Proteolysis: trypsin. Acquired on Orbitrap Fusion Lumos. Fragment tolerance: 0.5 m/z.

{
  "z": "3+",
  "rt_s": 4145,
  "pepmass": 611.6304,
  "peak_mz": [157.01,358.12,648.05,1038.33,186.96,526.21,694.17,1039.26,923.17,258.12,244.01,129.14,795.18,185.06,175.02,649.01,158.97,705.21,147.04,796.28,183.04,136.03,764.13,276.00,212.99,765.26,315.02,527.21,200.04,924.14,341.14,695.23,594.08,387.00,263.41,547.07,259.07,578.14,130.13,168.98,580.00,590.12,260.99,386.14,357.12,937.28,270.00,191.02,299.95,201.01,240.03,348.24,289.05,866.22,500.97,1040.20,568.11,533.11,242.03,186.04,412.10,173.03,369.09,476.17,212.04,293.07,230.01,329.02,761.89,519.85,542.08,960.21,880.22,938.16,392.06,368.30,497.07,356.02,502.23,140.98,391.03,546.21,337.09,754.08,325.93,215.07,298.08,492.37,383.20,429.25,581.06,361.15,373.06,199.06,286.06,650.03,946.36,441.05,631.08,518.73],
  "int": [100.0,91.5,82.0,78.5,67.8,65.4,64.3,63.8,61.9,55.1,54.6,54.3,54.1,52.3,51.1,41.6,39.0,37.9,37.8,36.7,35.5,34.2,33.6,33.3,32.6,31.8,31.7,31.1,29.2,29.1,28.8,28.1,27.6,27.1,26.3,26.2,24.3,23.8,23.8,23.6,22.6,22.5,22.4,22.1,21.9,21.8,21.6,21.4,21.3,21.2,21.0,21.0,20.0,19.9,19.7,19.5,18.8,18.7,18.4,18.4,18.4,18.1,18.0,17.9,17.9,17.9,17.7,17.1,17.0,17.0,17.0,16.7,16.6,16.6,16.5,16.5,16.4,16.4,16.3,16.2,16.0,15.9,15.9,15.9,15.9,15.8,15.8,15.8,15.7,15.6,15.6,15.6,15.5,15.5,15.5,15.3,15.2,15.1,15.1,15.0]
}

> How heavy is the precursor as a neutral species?
Subtract 1.00728 from the m/z and multiply the result by 3: 1831.869 Da.

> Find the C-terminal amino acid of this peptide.
K, that is, lysine.

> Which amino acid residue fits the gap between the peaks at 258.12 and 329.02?
Subtraction gives 70.90, which matches the residue mass of alanine (A) (71.04).

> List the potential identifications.
DAAAGPDVGAAGDAPAPAPNK
Est. probability: 0.99

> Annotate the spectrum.
| m/z | ion |
|---|---|
| 147.04 | y(1) |
| 158.97 | a(2) |
| 168.98 | b(2)-18 |
| 186.96 | b(2) |
| 230.01 | a(3) |
| 240.03 | b(3)-18 |
| 258.12 | b(3) |
| 260.99 | y(2) |
| 329.02 | b(4) |
| 341.14 | y(3)-17 |
| 358.12 | y(3) |
| 386.14 | b(5) |
| 412.10 | y(4)-17 |
| 429.25 | y(4) |
| 526.21 | y(5) |
| 527.21 | y(5) 13C |
| 694.17 | y(7) |
| 695.23 | y(7) 13C |

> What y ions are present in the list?
y1, y2, y3, y4, y5 and y7.